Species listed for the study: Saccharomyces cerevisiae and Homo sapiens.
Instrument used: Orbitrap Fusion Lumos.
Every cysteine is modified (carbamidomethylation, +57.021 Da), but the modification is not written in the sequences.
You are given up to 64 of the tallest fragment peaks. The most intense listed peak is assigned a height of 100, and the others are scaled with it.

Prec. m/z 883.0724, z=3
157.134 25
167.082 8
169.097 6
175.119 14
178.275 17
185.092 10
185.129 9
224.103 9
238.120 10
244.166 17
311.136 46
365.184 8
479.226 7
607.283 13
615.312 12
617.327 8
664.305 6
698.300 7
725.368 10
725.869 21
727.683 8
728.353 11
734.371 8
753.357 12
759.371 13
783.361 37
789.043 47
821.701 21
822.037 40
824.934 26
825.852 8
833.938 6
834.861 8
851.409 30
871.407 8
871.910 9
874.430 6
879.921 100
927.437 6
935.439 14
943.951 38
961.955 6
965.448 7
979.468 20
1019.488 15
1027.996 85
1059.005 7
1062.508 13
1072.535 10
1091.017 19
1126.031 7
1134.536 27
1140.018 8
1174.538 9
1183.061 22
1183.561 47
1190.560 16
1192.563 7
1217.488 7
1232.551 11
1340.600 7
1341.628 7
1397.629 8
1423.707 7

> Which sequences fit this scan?
ALPSGS[+79.9663]PAQGPSGNRPQSTGLSCQGR (99%)

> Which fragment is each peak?
a2 (157.134), int. PS-H2O (167.082), int. PA (169.097), y1 (175.119), int. PS (185.092), b2 (185.129), y14++ (759.371), y24+++ (821.701), y24+++ M+1 (822.037), y16++ (851.409), y17-NH3++ (871.407), y17-NH3++ M+1 (871.910), y17++ (879.921), y18-NH3++ (935.439), y18++ (943.951), y9 (965.448), y19++ (979.468), y20-NH3++ (1019.488), y20++ (1027.996), y21-H3PO4++ (1062.508), y22-H3PO4++ (1091.017), y23-H3PO4++ (1134.536), y22++ (1140.018), y24-H3PO4++ (1183.061), y24-H3PO4++ M+1 (1183.561), y11 (1190.560)